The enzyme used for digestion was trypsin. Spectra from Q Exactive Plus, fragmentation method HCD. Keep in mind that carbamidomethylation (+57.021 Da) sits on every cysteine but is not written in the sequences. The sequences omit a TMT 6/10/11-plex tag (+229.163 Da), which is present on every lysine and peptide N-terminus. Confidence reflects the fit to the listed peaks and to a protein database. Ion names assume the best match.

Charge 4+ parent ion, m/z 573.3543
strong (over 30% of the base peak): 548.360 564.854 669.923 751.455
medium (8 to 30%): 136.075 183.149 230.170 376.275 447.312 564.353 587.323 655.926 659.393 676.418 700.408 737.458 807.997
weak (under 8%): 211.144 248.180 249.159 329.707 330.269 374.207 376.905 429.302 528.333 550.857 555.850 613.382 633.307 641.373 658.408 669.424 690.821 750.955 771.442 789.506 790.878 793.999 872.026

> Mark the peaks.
[(376.275, "y1"), (447.312, "y2"), (548.360, "y3"), (676.418, "y4"), (789.506, "y5"), (587.323, "b3"), (700.408, "b4"), (771.442, "b5"), (564.854, "b6^2"), (613.382, "b7^2"), (669.923, "b8^2"), (751.455, "b9^2"), (807.997, "b10^2"), (872.026, "b11^2"), (429.302, "y2-H2O"), (658.408, "y4-H2O"), (659.393, "y4-NH3"), (329.707, "y4-H2O^2"), (555.850, "b6-H2O^2"), (183.149, "int. PI-CO"), (211.144, "int. PI"), (374.207, "int. PIY"), (136.075, "immonium Y"), (230.170, "tag ion")]

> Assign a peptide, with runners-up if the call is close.
1. ELDLAKPIYLQTAK - confident